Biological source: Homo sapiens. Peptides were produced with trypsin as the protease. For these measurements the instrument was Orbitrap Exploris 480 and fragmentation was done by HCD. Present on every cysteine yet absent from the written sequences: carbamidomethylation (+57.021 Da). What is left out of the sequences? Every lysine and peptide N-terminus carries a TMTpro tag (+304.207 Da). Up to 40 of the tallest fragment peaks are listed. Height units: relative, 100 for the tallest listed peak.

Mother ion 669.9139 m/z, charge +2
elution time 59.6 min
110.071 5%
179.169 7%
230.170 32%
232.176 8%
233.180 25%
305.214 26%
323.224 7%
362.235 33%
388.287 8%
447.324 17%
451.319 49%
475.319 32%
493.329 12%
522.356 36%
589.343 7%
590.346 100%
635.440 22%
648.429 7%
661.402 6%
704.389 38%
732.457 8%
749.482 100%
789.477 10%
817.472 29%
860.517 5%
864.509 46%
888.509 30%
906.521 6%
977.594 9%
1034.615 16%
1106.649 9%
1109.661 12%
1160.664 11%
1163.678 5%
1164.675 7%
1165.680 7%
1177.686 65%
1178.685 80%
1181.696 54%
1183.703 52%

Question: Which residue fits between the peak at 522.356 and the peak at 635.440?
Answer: The interval measures 113.084 and matches leucine or isoleucine (L/I), residue mass 113.084.

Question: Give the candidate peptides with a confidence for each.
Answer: GLN[Deamidated]NLAK (prob. 99%)

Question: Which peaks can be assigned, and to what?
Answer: 590.35 b3 | 749.48 y4 | 451.32 y1 | 864.51 y5 | 704.39 b4 | 522.36 y2 | 362.24 b1 | 475.32 b2 | 888.51 b6 | 817.47 b5 | 305.21 cleaved tag | 635.44 y3 | 447.32 a2 | 789.48 a5 | 977.59 y6 | 732.46 y4-NH3 | 661.40 precursor-NH3++ | 860.52 a6

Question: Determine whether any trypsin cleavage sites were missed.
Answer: It has none.

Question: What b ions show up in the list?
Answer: b1, b2, b3, b4, b5 and b6.

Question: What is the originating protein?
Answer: Decorin (DCN, P07585), residues 243 to 249.

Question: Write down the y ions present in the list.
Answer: y1, y2, y3, y4, y5 and y6.